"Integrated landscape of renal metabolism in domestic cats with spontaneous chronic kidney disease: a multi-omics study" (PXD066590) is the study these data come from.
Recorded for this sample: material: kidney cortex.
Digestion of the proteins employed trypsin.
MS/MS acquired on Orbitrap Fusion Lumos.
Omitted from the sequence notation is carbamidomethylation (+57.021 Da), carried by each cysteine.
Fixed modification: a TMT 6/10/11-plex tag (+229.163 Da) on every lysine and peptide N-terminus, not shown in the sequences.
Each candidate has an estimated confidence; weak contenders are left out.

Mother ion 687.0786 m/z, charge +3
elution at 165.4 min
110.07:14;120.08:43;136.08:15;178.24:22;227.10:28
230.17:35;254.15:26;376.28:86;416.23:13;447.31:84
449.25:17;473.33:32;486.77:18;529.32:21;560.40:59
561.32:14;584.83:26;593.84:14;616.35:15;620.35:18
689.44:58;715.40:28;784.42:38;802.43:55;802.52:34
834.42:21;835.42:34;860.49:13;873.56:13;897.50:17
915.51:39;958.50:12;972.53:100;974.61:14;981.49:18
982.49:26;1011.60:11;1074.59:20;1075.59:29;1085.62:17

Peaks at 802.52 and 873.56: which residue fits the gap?
The match is alanine (A): gap 71.04, residue mass 71.04.

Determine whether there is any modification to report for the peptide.
No modification to report.

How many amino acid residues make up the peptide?
A total of 15 residues.

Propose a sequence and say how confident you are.
ADIWSLGITAIELAK
Conf.: 0.99

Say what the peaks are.
intact tag 230.17; y1 376.28; b2 416.23; y2 447.31; b3 529.32; y3 560.40; y4 689.44; b4 715.40; b5-18 784.42; b5 802.43; y5 802.52; y6 873.56; b6-18 897.50; b6 915.51; b7 972.53; y7 974.61; b8 1085.62